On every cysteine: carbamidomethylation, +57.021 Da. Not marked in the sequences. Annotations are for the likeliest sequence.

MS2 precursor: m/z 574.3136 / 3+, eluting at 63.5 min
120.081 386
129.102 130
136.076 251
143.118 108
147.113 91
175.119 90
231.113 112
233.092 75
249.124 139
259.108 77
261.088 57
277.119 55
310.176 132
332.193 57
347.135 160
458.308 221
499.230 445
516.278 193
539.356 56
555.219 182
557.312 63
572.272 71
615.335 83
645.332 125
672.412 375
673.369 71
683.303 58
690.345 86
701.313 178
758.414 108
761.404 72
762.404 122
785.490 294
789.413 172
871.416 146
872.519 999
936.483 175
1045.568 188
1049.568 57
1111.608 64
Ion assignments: 147.11 y1 | 332.19 y4 | 516.28 y6 | 690.35 b6 | 789.41 b7 | 936.48 b8 | 1049.57 b9 | 129.10 y1-H2O | 120.08 imm. F
Call: IDKGEFVFLVGPSGAGK
Probability: 90%
Modified residues: none | Calculated monoisotopic mass: 1719.9196 Da | Precursor mass error: -0.3 ppm | Bonds covered: 7 of 16 | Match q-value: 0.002 | Precursor neutral mass: 1719.919 Da | Stretches of unproven order: I1-F6, V10-G11, P12-S13, G14-G16

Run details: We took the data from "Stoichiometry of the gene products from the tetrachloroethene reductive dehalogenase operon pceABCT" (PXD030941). Digestion of the proteins employed trypsin. The experiment used Orbitrap Exploris 480 as its mass spectrometer.